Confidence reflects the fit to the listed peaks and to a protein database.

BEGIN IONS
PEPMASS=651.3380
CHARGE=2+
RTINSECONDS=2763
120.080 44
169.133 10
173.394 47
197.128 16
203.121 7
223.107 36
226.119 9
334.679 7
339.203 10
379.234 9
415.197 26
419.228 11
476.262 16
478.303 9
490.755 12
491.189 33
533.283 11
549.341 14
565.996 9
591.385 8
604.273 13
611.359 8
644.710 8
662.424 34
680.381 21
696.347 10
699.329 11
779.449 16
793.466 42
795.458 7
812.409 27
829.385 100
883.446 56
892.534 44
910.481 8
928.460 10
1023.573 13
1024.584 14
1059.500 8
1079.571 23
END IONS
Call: FLHDWLAPVFG (confidence 0.99)
Molecular formula: C66H88N14O14; Theoretical neutral mass: 1300.6604 Da; Error: +0.8 ppm; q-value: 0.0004; Protein's organism: Ferrimicrobium acidiphilum; Cleavage: one end was not made by the enzyme
Peak labels:
F immonium 120.080
y_2 223.107
int DWL 415.197
y_4 419.228
b_8^2 490.755
b_5 699.329
b_6 812.409
b_7 883.446
b_9 1079.571

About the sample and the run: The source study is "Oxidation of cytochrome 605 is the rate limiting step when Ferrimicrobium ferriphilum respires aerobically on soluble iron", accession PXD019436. Taxonomy: Ferrimicrobium acidiphilum DSM 19497. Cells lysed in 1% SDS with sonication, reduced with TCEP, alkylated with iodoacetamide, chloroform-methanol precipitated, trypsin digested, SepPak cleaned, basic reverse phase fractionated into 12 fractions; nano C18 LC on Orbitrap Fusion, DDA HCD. The sample: run type: fraction series; strain: DSM 19497; material: cells; fraction: basic reverse phase fraction 07. Digestion: trypsin. Setup: Orbitrap Fusion, HCD.